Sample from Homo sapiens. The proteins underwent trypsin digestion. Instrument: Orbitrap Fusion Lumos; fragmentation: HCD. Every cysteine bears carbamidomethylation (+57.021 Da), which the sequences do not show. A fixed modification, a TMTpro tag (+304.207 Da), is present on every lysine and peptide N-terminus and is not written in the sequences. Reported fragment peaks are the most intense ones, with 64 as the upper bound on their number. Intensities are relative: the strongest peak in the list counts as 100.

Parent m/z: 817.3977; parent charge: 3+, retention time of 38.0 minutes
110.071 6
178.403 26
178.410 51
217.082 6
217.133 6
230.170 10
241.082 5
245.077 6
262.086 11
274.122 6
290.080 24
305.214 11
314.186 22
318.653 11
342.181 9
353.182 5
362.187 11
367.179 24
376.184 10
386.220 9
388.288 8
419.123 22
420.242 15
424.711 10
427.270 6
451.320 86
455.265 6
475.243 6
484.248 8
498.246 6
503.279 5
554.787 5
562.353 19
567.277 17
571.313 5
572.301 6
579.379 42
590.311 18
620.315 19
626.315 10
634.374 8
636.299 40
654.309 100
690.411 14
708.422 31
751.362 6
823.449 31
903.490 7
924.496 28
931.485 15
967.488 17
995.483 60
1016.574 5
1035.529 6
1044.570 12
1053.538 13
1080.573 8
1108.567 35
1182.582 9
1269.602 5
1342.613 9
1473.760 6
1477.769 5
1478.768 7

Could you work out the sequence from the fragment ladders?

Converting the precursor at m/z 817.3977 (3+) to neutral mass gives 2449.171 Da.

The y ladder begins at 19.018 (water plus a proton) and is read from the C-terminus:
y1 451.320: +432.302 = K(+304.21)
y2 579.379: +128.059 = Q
y3 708.422: +129.043 = E
y4 823.449: +115.027 = D
y5 924.496: +101.047 = T
y6 1053.538: +129.042 = E
y7 1182.582: +129.044 = E
y8 1342.613: +160.031 = C(+57.02)
From the last y ion to the whole peptide (MH+): 1107.57 = an unread stretch

We read the b series from the N-terminus, starting from a proton (1.007):
b1 420.242: +419.235 = D with the terminal +304.21
b2 567.277: +147.035 = M(+15.99)
b3 654.309: +87.032 = S
b4 751.362: +97.053 = P
b6 995.483: +244.121 = a gap that could be F + P, or L/I + M
b7 1108.567: +113.084 = L/I

From these steps alone: DM[Oxidation]SP(244.121 Da)LCEETDEQK. Each L may be isoleucine.

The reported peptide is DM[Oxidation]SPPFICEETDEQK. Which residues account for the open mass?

The gap of 244.121 is PF, calculated 244.121.
Its calculated mass is 2449.164 Da, and the precursor gives 2449.171.

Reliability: near certain
Fragment matches:
654.309: b_3
451.320: y_1
995.483: b_6
579.379: y_2
636.299: b_3-H2O
1108.567: b_7
823.449: y_4
708.422: y_3
924.496: y_5
290.080: int(CE)
419.123: int(CEE)
562.353: y_2-NH3
590.311: b_3-CH4SO
567.277: b_2
967.488: a_6
931.485: b_6-CH4SO
420.242: b_1
690.411: y_3-H2O
1053.538: y_6
1044.570: b_7-CH4SO
305.214: tag ion
262.086: int(CE-CO)
626.315: a_3
1182.582: y_7
342.181: int(PPF)
1342.613: y_8
1080.573: a_7
751.362: b_4
455.265: int(PPFI)
274.122: int(IC)
1035.529: y_6-H2O
217.082: int(TD)
245.077: int(DE)
503.279: b_2-CH4SO